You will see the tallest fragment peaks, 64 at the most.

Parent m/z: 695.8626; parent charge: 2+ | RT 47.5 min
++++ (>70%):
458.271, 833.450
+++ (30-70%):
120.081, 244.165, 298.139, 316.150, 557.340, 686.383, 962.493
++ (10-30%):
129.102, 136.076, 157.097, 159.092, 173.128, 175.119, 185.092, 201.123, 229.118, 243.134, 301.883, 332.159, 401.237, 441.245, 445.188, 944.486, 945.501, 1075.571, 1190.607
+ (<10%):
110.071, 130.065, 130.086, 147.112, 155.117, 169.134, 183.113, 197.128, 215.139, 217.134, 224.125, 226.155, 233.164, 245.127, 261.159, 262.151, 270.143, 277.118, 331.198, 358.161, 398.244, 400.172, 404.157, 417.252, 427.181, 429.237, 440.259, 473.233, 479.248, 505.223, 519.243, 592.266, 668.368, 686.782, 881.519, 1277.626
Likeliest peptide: LSDLEFEVPVSR
Estimated confidence: confident
Modified residues: none
Calculated mass: 1389.7140 Da
Precursor error: -2.4 ppm
Explained intensity: 71%
Residues the ladder does not order: P9-V10
Fragment annotation: 833.450: y_7, 458.271: y_4, 316.150: b_3, 962.493: y_8, 686.383: y_6, 557.340: y_5, 298.139: b_3-H2O, 120.081: imm F, 201.123: b_2, 243.134: internal LE, 175.119: y_1, 441.245: y_4-NH3, 1075.571: y_9, 1190.607: y_10, 229.118: internal DL, 173.128: a_2, 401.237: a_4, 944.486: y_8-H2O, 1277.626: y_11, 245.127: y_2-NH3, 358.161: internal DLE, 277.118: internal EF, 262.151: y_2, 429.237: b_4, 183.113: b_2-H2O, 215.139: internal LE-CO, 197.128: internal VP, 169.134: internal VP-CO, 668.368: y_6-H2O, 519.243: internal LEFE, 440.259: y_4-H2O, 473.233: y_8-NH3++

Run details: Proteins were cut into peptides with trypsin. MS instrument: Q Exactive | fragmentation: HCD.